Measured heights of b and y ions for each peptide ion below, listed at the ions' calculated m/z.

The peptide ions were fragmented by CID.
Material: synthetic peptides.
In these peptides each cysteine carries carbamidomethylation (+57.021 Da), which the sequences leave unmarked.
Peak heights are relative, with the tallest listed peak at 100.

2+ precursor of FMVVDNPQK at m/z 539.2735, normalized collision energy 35
mz:279.116 int:40 = b(2)
mz:372.224 int:5 = y(3)
mz:378.185 int:19 = b(3)
mz:400.219 int:5 = y(7)++
mz:477.253 int:7 = b(4)
mz:486.267 int:19 = y(4)
mz:592.280 int:12 = b(5)
mz:601.294 int:25 = y(5)
mz:700.362 int:58 = y(6)
mz:706.323 int:2 = b(6)
mz:799.431 int:100 = y(7)
mz:930.471 int:3 = y(8)
mz:931.434 int:5 = b(8)

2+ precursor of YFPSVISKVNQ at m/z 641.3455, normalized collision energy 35
mz:261.119 int:2 = y(2)
mz:311.139 int:6 = b(2)
mz:486.280 int:100 = y(9)++
mz:488.283 int:3 = y(4)
mz:495.224 int:1 = b(4)
mz:559.814 int:2 = y(10)++
mz:568.311 int:2 = b(10)++
mz:575.315 int:7 = y(5)
mz:594.292 int:5 = b(5)
mz:688.399 int:14 = y(6)
mz:707.376 int:4 = b(6)
mz:787.467 int:3 = y(7)
mz:794.408 int:2 = b(7)
mz:874.499 int:2 = y(8)
mz:922.503 int:1 = b(8)
mz:971.552 int:15 = y(9)
mz:1021.572 int:5 = b(9)
mz:1135.615 int:3 = b(10)

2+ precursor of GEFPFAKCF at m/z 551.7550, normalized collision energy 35
mz:166.086 int:8 = y(1)
mz:187.071 int:8 = b(2)
mz:263.128 int:1 = y(4)++
mz:326.117 int:15 = y(2)
mz:334.140 int:30 = b(3)
mz:336.662 int:2 = y(5)++
mz:385.189 int:15 = y(6)++
mz:431.193 int:3 = b(4)
mz:454.212 int:17 = y(3)
mz:458.723 int:93 = y(7)++
mz:469.215 int:27 = b(8)++
mz:523.244 int:10 = y(8)++
mz:525.249 int:12 = y(4)
mz:578.261 int:5 = b(5)
mz:649.298 int:16 = b(6)
mz:672.317 int:5 = y(5)
mz:769.370 int:100 = y(6)
mz:777.393 int:8 = b(7)
mz:916.439 int:11 = y(7)
mz:937.424 int:21 = b(8)

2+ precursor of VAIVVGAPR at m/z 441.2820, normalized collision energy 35
mz:171.113 int:7 = b(2)
mz:272.172 int:9 = y(2)
mz:284.197 int:20 = b(3)
mz:343.209 int:15 = y(3)
mz:356.229 int:27 = y(7)++
mz:383.265 int:43 = b(4)
mz:400.230 int:100 = y(4)
mz:482.334 int:66 = b(5)
mz:499.299 int:63 = y(5)
mz:539.355 int:12 = b(6)
mz:598.367 int:37 = y(6)
mz:610.392 int:7 = b(7)
mz:711.451 int:17 = y(7)
mz:782.488 int:1 = y(8)

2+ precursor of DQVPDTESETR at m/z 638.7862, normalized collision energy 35
mz:244.093 int:25 = b(2)
mz:276.167 int:1 = y(2)
mz:343.161 int:23 = b(3)
mz:467.709 int:2 = y(8)++
mz:492.241 int:1 = y(4)
mz:517.243 int:7 = y(9)++
mz:581.273 int:1 = y(10)++
mz:621.284 int:10 = y(5)
mz:722.332 int:1 = y(6)
mz:785.331 int:1 = b(7)
mz:934.411 int:100 = y(8)
mz:1033.480 int:10 = y(9)

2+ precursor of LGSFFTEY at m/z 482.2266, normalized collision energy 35
mz:182.081 int:50 = y(1)
mz:258.145 int:3 = b(3)
mz:311.124 int:6 = y(2)
mz:405.213 int:9 = b(4)
mz:412.171 int:30 = y(3)
mz:552.282 int:16 = b(5)
mz:559.240 int:8 = y(4)
mz:653.329 int:15 = b(6)
mz:706.308 int:6 = y(5)
mz:782.372 int:100 = b(7)
mz:850.362 int:13 = y(7)

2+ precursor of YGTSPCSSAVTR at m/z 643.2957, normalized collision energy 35
mz:221.092 int:4 = b(2)
mz:276.167 int:5 = y(2)
mz:322.140 int:4 = b(3)
mz:375.235 int:3 = y(3)
mz:390.687 int:19 = y(7)++
mz:409.172 int:6 = b(4)
mz:439.213 int:31 = y(8)++
mz:446.272 int:4 = y(4)
mz:482.729 int:13 = y(9)++
mz:533.304 int:10 = y(5)
mz:561.764 int:2 = y(11)++
mz:620.336 int:7 = y(6)
mz:666.255 int:1 = b(6)
mz:780.367 int:6 = y(7)
mz:877.420 int:100 = y(8)
mz:964.452 int:16 = y(9)
mz:1010.425 int:3 = b(10)
mz:1065.499 int:2 = y(10)
mz:1122.521 int:2 = y(11)

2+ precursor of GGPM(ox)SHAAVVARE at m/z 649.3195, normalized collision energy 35
mz:304.162 int:10 = y(2)
mz:375.199 int:30 = y(3)
mz:474.267 int:60 = y(4)
mz:543.772 int:20 = y(10)++
mz:573.336 int:35 = y(5)
mz:575.793 int:60 = b(12)++
mz:583.229 int:25 = b(6)
mz:592.298 int:100 = y(11)++
mz:620.809 int:15 = y(12)++
mz:644.373 int:20 = y(6)
mz:715.410 int:80 = y(7)
mz:725.304 int:15 = b(8)
mz:824.372 int:35 = b(9)
mz:852.469 int:50 = y(8)
mz:923.440 int:30 = b(10)
mz:939.501 int:40 = y(9)
mz:994.477 int:10 = b(11)

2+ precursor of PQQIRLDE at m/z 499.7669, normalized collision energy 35
mz:148.060 int:5 = y(1)
mz:226.119 int:34 = b(2)
mz:263.087 int:5 = y(2)
mz:312.185 int:8 = b(5)++
mz:354.177 int:17 = b(3)
mz:368.727 int:8 = b(6)++
mz:376.171 int:5 = y(3)
mz:387.211 int:3 = y(6)++
mz:426.240 int:100 = b(7)++
mz:451.241 int:10 = y(7)++
mz:467.261 int:13 = b(4)
mz:532.273 int:23 = y(4)
mz:623.362 int:12 = b(5)
mz:645.357 int:29 = y(5)
mz:736.446 int:7 = b(6)
mz:773.415 int:98 = y(6)
mz:851.473 int:8 = b(7)
mz:901.474 int:13 = y(7)

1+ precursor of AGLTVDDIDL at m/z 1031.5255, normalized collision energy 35
mz:343.198 int:1 = b(4)
mz:442.266 int:6 = b(5)
mz:557.293 int:8 = b(6)
mz:590.267 int:5 = y(5)
mz:672.320 int:27 = b(7)
mz:689.335 int:6 = y(6)
mz:785.404 int:73 = b(8)
mz:790.383 int:7 = y(7)
mz:900.431 int:100 = b(9)
mz:903.467 int:5 = y(8)
mz:960.488 int:1 = y(9)

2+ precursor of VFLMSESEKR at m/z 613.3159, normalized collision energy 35
mz:175.119 int:5 = y(1)
mz:247.144 int:42 = b(2)
mz:303.214 int:38 = y(2)
mz:360.228 int:40 = b(3)
mz:368.185 int:7 = y(6)++
mz:432.257 int:6 = y(3)
mz:433.705 int:12 = y(7)++
mz:490.247 int:79 = y(8)++
mz:491.269 int:36 = b(4)
mz:519.289 int:23 = y(4)
mz:526.260 int:3 = b(9)++
mz:563.782 int:70 = y(9)++
mz:578.301 int:5 = b(5)
mz:648.331 int:24 = y(5)
mz:707.343 int:8 = b(6)
mz:735.363 int:100 = y(6)
mz:794.375 int:2 = b(7)
mz:866.404 int:90 = y(7)
mz:923.418 int:12 = b(8)
mz:979.488 int:64 = y(8)
mz:1051.513 int:2 = b(9)
mz:1126.556 int:1 = y(9)

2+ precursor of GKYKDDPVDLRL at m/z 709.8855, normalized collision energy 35
mz:288.203 int:22 = y(2)
mz:349.187 int:8 = b(3)
mz:401.287 int:100 = y(3)
mz:402.698 int:22 = b(7)++
mz:477.282 int:9 = b(4)
mz:516.314 int:4 = y(4)
mz:535.796 int:4 = y(9)++
mz:592.309 int:11 = b(5)
mz:615.382 int:2 = y(5)
mz:617.327 int:30 = y(10)++
mz:644.338 int:25 = b(11)++
mz:681.375 int:3 = y(11)++
mz:712.435 int:8 = y(6)
mz:827.462 int:23 = y(7)
mz:903.457 int:4 = b(8)
mz:942.489 int:28 = y(8)
mz:1018.484 int:74 = b(9)
mz:1070.584 int:12 = y(9)
mz:1131.568 int:3 = b(10)
mz:1233.647 int:7 = y(10)